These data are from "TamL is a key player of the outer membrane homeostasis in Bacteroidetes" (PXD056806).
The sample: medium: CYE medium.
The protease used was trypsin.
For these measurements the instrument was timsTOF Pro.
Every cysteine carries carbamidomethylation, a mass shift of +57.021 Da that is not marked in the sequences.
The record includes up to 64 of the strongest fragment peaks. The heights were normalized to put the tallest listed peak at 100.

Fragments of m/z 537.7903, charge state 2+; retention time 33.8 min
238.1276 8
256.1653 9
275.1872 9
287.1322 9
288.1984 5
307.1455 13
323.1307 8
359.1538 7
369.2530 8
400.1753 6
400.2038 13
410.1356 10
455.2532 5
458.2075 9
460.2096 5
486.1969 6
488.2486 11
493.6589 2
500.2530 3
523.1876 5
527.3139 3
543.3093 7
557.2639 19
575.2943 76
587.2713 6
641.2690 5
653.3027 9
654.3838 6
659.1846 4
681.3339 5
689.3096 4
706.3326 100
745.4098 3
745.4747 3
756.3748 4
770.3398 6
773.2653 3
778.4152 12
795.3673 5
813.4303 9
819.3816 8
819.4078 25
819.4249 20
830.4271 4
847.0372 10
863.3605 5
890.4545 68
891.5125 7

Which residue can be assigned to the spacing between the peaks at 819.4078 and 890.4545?
Gap of 71.0467 observed, consistent with residue mass 71.0371 for alanine (A).

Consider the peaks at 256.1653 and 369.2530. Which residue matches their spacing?
Gap: 113.0877 | Match: leucine or isoleucine (L/I) | Residue mass: 113.0841

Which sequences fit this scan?
  AIAIMSAQNR [confident]

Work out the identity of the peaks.
488.25 y4 | 575.29 y5 | 706.33 y6 | 819.41 y7 | 890.45 y8 | 256.17 b3 | 369.25 b4 | 689.31 y6-NH3